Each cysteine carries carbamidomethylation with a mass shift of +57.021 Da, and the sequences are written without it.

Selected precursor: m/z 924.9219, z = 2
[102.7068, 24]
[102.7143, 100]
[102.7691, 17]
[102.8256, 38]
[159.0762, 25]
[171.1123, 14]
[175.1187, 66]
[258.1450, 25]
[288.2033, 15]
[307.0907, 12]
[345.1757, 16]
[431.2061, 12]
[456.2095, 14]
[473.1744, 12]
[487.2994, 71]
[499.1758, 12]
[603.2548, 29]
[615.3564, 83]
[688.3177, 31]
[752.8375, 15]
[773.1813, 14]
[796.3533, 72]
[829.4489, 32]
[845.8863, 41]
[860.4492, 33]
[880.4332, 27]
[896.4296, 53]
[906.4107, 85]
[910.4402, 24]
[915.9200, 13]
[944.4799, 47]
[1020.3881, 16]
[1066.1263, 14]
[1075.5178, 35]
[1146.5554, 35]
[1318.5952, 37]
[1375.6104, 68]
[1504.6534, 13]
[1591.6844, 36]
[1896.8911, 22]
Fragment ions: 175.1187 y1, 487.2994 y4, 615.3564 y5, 829.4489 y7, 944.4799 y8, 1075.5178 y9, 1146.5554 y10, 1318.5952 y12, 1375.6104 y13, 688.3177 y13 2+, 1504.6534 y14, 752.8375 y14 2+, 1591.6844 y15, 796.3533 y15 2+, 845.8863 y16 2+, 159.0762 b2, 258.1450 b3, 345.1757 b4, 1020.3881 b11, 456.2095 b5-H2O, 915.9200 precursor-H2O 2+, 171.1123 internal AV
Candidate peptides:
#1 SAVSEGGDAMDVDQPSKR (99%)
Monoisotopic mass: 1847.8320 Da | Bonds covered: 12 of 17 | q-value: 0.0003 | Precursor neutral mass: 1847.829 Da | Order not shown by the fragments: S1-A2, G7-D8, V12-D13, P15-K17

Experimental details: Origin (species): Marchantia polymorpha. Conditions of this sample: run type: fraction series; material: thallus with rhizoids; pooled conditions: Tak-1, Tak-2, Mpfer-1, Mpmri-1; extract: strong cation exchange fractionation; fraction: SCX fraction 5. The digestion used trypsin. The instrument in this experiment was Q Exactive Plus; ions were fragmented by HCD.